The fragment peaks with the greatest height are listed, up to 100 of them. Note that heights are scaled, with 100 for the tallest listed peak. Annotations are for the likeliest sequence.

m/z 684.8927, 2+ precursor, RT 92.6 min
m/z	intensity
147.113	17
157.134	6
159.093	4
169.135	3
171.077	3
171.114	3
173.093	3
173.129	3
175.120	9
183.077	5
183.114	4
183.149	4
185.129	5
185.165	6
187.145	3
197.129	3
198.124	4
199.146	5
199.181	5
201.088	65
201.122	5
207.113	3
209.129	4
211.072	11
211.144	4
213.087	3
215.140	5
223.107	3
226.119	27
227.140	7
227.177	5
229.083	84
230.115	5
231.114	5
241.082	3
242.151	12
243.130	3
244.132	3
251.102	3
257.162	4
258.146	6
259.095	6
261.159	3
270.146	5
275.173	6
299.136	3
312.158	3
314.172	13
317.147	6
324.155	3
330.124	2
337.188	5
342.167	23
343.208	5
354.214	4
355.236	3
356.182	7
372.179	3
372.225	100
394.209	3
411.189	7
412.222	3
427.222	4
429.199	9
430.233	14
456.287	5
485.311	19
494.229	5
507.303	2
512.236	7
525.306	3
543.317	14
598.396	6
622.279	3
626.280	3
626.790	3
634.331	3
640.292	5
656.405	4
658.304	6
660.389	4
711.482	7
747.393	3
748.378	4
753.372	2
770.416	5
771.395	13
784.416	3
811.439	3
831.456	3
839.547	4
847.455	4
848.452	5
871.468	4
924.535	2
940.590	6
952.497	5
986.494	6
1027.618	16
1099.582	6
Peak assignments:
147.11	y1
275.17	y2
372.23	y3
485.31	y4
598.40	y5
711.48	y6
839.55	y7
940.59	y8
1027.62	y9
229.08	b2
342.17	b3
429.20	b4
658.30	b6
771.40	b7
257.16	y2-H2O
258.15	y2-NH3
354.21	y3-H2O
211.07	b2-H2O
324.16	b3-H2O
411.19	b4-H2O
512.24	b5-H2O
640.29	b6-H2O
753.37	b7-H2O
201.09	a2
314.17	a3
157.13	int(AL-CO)
183.15	int(IP-CO)
185.13	int(AL)
198.12	int(PQ-CO)
199.18	int(II-CO)
211.14	int(IP)
226.12	int(PQ)
227.18	int(II)
230.12	int(TQ)
242.15	int(QI)
299.14	int(STQ-H2O)
317.15	int(STQ)
355.24	int(QII)
430.23	int(LSTQ)
456.29	int(TQII)
Top candidate: (+42.01)-DALSTQIIIPQK
Match confidence: probable, 85%
Close rivals: none in contention
Modifications: acetylation on the N-terminus
Calculated mass: 1367.7660 Da
Precursor error: +3.5 ppm
Matched intensity: 69%
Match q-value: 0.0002
Protein: Rab GDP dissociation inhibitor (101738804, A0A8R2ANU0)
Position in protein: 313-324
Species: Bombyx mori
Precursor neutral mass: 1367.771 Da
Order not shown by the fragments: D1-A2

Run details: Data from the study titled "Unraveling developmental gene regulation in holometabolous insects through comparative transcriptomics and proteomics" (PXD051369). The sample analysed here came from Bombyx mori. Enzyme: trypsin. MS/MS on Orbitrap Exploris 480, fragmentation by HCD.